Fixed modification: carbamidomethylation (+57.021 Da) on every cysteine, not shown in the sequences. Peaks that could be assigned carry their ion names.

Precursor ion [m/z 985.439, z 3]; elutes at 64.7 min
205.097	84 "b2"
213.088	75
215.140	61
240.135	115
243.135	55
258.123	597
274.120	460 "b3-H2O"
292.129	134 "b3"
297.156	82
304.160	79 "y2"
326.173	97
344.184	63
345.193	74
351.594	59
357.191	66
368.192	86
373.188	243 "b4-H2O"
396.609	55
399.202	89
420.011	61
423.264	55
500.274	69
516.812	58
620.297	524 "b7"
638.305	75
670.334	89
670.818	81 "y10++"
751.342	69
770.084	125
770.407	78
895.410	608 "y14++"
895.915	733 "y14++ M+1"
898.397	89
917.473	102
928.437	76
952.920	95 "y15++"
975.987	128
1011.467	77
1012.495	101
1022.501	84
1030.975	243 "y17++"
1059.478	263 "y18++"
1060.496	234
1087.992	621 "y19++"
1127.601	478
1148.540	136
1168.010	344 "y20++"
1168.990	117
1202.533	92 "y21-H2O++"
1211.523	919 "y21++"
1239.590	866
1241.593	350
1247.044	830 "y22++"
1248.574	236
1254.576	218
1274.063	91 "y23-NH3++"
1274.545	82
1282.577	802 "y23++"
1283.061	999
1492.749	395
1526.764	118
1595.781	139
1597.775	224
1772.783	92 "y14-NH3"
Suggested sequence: GFSVAASCGGGVDSSQFSEYVLCREER (secure, 99%)
Monoisotopic mass: 2953.2971 Da
Matched intensity: 49%
Protein's organism: Homo sapiens
Precursor neutral mass: 2953.295 Da
Stretches of unproven order: G1-F2, G11-V12, S14-F17, S18-E25, E26-R27

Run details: In terms of species, the sample is from Homo sapiens. Experimental condition: strain: U2OS; treatment: hydroxyurea; time: 2 h; extract: His10-SUMO-2 conjugate purification (denaturing). The sample was digested using trypsin. Fragmentation was carried out by HCD.